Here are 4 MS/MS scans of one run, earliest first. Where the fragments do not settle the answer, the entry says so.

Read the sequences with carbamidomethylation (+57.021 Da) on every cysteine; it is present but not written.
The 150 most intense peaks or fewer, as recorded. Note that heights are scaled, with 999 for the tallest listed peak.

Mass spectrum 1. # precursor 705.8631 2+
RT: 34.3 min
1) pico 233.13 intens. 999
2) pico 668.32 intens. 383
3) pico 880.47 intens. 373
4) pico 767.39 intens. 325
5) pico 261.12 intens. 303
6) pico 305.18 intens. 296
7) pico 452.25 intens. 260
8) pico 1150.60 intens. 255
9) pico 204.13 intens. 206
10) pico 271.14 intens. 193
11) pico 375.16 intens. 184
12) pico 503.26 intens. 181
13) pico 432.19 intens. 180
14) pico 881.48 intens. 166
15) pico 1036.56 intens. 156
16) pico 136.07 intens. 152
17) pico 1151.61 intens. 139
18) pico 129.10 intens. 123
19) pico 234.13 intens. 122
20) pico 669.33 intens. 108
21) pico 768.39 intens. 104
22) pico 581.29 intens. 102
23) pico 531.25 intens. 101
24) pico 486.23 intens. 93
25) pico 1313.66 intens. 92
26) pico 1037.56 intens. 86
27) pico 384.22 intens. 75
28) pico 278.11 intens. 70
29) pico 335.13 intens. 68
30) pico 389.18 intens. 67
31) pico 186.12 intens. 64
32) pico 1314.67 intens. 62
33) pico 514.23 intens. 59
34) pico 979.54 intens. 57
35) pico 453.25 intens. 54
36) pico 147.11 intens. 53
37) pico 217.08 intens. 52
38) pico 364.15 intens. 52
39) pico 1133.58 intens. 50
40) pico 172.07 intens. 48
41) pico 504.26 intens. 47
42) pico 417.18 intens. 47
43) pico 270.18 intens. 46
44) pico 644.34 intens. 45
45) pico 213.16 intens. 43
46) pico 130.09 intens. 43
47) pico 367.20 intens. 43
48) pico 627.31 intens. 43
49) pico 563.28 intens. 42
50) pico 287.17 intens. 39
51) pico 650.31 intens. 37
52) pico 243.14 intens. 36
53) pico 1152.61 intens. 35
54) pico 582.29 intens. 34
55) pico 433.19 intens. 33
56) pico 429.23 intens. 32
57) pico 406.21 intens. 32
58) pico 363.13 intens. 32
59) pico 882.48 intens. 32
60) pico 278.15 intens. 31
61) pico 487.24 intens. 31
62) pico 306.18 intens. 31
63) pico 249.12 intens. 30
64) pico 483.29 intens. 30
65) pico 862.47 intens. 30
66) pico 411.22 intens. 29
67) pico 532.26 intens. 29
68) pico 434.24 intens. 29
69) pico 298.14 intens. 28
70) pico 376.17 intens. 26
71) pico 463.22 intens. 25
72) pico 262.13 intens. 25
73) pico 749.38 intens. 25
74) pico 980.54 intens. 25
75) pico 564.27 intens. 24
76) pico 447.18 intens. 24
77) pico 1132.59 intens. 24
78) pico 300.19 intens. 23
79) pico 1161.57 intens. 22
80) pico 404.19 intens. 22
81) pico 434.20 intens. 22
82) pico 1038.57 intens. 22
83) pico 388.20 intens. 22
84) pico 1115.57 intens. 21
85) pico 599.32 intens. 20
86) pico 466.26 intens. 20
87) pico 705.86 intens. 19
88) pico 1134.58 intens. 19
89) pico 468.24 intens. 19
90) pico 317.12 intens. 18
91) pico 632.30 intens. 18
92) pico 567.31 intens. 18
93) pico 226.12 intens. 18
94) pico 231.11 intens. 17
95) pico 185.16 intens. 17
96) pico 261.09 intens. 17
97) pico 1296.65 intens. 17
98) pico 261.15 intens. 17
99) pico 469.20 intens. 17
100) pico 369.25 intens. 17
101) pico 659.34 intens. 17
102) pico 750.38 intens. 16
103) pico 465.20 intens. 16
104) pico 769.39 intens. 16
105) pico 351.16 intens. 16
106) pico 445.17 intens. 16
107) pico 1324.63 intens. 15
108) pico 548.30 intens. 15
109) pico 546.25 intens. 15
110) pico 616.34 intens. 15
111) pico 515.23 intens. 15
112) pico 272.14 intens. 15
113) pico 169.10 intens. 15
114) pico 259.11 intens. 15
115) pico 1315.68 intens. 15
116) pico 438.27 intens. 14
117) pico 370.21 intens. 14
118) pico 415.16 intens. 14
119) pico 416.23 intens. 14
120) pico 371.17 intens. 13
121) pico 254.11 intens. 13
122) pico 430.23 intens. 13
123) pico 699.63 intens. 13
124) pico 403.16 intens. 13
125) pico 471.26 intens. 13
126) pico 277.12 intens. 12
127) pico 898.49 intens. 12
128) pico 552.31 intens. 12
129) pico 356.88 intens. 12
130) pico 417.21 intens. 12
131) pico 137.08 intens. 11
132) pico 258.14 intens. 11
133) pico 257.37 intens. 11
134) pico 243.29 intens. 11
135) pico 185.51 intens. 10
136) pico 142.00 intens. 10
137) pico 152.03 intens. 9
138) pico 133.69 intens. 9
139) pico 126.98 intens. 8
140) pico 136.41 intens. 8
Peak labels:
129.10 → y1-H2O
130.09 → y1-NH3
136.07 → Imm-Y
137.08 → Imm-Y 13C
147.11 → y1
172.07 → int(NG)
185.16 → int(VI-CO)
186.12 → y2-H2O
204.13 → y2
213.16 → int(VI)
217.08 → int(SE)
231.11 → int(FT-H2O)
233.13 → a2
234.13 → a2 13C
249.12 → int(FT)
259.11 → int(EF-H2O)
261.12 → b2
262.13 → b2 13C
270.18 → int(GVI)
271.14 → int(NGV)
272.14 → int(NGV) 13C
277.12 → int(EF)
278.11 → int(YN)
287.17 → y3-H2O
300.19 → int(IVS)
305.18 → y3
306.18 → y3 13C
335.13 → int(YNG)
364.15 → int(SEF)
369.25 → int(GVIV)
375.16 → b3
376.17 → b3 13C
384.22 → int(NGVI)
404.19 → a4
415.16 → b4-NH3
429.23 → int(IVSE)
430.23 → int(IVSE) 13C
432.19 → b4
433.19 → b4 13C
434.20 → int(YNGV)
434.24 → y4-H2O
452.25 → y4
453.25 → y4 13C
463.22 → int(VSEF)
465.20 → int(SEFT)
503.26 → a5
504.26 → a5 13C
514.23 → b5-NH3
515.23 → b5-NH3 13C
531.25 → b5
532.26 → b5 13C
563.28 → y5-H2O
564.27 → y5-NH3
581.29 → y5
582.29 → y5 13C
616.34 → a6
627.31 → b6-NH3
644.34 → b6
650.31 → y6-H2O
668.32 → y6
669.33 → y6 13C
705.86 → prec++
749.38 → y7-H2O
750.38 → y7-H2O 13C
767.39 → y7
768.39 → y7 13C
769.39 → y7 13C2
862.47 → y8-H2O
880.47 → y8
881.48 → y8 13C
882.48 → y8 13C2
979.54 → y9
980.54 → y9 13C
1036.56 → y10
1037.56 → y10 13C
1038.57 → y10 13C2
1132.59 → y11-H2O
1133.58 → y11-NH3
1134.58 → y11-NH3 13C
1150.60 → y11
1151.61 → y11 13C
1152.61 → y11 13C2
1296.65 → y12-NH3
1313.66 → y12
1314.67 → y12 13C
1315.68 → y12 13C2
Call: PYNGVIVSEFTGK
Estimated probability: 99%

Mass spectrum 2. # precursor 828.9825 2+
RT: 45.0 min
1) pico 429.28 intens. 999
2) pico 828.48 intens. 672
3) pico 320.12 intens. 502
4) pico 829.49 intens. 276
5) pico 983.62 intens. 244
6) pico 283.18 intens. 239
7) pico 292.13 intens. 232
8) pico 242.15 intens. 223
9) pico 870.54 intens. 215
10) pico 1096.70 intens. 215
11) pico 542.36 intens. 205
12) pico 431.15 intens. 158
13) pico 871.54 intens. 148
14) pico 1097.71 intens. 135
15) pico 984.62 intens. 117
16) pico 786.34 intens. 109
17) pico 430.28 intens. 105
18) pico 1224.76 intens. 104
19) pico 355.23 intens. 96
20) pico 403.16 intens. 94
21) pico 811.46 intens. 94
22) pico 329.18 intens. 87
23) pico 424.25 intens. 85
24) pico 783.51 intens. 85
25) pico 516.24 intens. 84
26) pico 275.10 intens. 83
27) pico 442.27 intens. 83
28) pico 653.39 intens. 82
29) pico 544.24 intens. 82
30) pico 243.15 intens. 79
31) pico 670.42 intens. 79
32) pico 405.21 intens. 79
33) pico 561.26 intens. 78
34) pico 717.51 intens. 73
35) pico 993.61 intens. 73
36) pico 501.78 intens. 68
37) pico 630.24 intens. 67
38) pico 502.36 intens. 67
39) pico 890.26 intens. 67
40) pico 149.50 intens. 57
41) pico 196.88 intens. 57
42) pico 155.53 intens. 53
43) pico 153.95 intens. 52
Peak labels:
242.15 → int(IQ)
243.15 → int(IQ) 13C
283.18 → int(PGK)
292.13 → a3
320.12 → b3
329.18 → int(SLQ)
355.23 → int(IQL)
429.28 → y4
430.28 → y4 13C
442.27 → int(QLLS)
542.36 → y5
544.24 → b5-NH3
561.26 → b5
653.39 → y6-NH3
670.42 → y6
783.51 → y7
870.54 → y8
871.54 → y8 13C
983.62 → y9
984.62 → y9 13C
1096.70 → y10
1097.71 → y10 13C
1224.76 → y11
Call: N(+0.98)GFIQLLSLQLPGKK
Estimated probability: 90%

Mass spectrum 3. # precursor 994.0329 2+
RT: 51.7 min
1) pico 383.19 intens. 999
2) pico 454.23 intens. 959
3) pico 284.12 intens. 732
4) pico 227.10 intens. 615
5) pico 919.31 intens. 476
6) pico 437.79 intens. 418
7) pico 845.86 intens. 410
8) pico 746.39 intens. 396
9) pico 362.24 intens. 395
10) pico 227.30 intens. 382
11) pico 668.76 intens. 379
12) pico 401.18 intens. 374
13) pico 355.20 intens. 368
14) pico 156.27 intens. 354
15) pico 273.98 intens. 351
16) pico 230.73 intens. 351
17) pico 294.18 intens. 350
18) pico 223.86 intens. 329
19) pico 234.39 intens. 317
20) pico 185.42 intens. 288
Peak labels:
227.10 → b2
284.12 → b3
294.18 → y2
355.20 → a4
383.19 → b4
454.23 → b5
Call: (+26.02)-EAGVALIDIGGGTTDLAIFK
Estimated probability: 40%
Alternative assignments: none of these - 60%

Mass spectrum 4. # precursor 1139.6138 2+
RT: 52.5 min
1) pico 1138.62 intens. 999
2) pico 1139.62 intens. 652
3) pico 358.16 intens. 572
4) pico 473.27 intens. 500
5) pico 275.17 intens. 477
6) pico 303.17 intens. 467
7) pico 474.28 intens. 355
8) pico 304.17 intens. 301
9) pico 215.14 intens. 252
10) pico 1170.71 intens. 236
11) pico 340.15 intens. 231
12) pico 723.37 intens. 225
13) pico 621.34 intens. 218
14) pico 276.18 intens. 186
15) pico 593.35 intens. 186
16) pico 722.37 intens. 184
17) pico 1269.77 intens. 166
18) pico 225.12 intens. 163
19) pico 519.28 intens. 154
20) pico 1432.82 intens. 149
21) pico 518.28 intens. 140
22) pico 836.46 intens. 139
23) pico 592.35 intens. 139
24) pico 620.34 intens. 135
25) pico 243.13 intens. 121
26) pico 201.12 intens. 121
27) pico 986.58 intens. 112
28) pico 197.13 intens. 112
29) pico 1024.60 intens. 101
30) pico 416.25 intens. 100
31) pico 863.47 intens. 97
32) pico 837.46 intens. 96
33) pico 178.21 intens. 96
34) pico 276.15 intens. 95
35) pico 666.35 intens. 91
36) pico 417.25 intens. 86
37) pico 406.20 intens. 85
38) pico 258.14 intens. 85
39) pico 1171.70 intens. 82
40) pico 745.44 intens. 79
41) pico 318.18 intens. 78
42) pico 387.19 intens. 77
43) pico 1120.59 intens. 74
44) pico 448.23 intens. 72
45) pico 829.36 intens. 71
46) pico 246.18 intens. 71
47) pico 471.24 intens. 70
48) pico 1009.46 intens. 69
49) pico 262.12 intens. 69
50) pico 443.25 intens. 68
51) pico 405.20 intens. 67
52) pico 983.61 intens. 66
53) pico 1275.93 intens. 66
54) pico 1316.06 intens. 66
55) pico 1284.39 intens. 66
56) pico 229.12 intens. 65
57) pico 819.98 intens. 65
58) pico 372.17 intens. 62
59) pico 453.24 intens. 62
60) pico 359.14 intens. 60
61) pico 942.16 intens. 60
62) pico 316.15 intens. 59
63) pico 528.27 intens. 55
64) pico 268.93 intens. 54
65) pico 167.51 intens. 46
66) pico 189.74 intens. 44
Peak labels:
215.14 → a2
225.12 → b2-H2O
243.13 → b2
246.18 → y2
340.15 → b3-H2O
358.16 → b3
372.17 → int(EEL)
443.25 → a4
453.24 → b4-H2O
471.24 → b4
745.44 → y6
829.36 → b7-NH3
986.58 → y8
1009.46 → b8
1139.62 → prec++
1170.71 → y10
1171.70 → y10 13C
1269.77 → y11
1432.82 → y12
Call: (+42.01)-SIDIFNNYVALLQEELKVK
Estimated probability: 65%
Alternative assignments: none of these - 35%

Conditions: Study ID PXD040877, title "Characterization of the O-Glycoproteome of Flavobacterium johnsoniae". The sample was taken from Flavobacterium johnsoniae UW101. Conditions of this sample: strain: UW101; material: soluble fraction; extract: SDS-PAGE gel bands, trypsin digest. Proteolysis: trypsin. The instrument was Orbitrap Fusion Lumos.